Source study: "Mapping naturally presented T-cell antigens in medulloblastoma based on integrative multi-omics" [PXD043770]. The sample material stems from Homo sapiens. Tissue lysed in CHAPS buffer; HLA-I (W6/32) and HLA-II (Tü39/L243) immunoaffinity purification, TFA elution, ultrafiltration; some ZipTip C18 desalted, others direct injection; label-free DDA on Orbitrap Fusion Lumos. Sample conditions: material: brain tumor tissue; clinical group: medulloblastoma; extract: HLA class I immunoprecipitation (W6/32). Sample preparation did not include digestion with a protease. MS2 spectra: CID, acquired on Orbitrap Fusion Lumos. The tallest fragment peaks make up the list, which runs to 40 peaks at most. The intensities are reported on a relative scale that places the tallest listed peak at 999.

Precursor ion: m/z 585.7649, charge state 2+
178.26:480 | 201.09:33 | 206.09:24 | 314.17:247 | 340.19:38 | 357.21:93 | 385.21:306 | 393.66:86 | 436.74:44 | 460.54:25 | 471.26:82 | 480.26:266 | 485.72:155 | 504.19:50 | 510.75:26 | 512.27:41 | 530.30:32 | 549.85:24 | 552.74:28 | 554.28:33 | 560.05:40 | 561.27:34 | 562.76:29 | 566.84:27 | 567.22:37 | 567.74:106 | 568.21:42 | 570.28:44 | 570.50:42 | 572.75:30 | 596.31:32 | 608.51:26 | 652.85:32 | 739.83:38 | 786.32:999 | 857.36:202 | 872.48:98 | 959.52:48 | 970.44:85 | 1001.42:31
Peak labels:
504.19 y4
786.32 y7
393.66 y7++
857.36 y8
970.44 y9
485.72 y9++
201.09 b2
314.17 b3
385.21 b4
596.31 b6
357.21 a4
Likeliest peptide: AELAPNASNHM[Oxidation] (99%)
Modifications: oxidation on M11; Monoisotopic mass: 1169.5135 Da; Share of listed intensity explained: 55%; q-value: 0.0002; Source protein: Ras-responsive element-binding protein 1 (RREB1, Q92766); Position in protein: 1602-1612; Observed mass: 1169.515 Da; Residues whose order the peaks leave open: A1-E2, P5-N6, S8-M11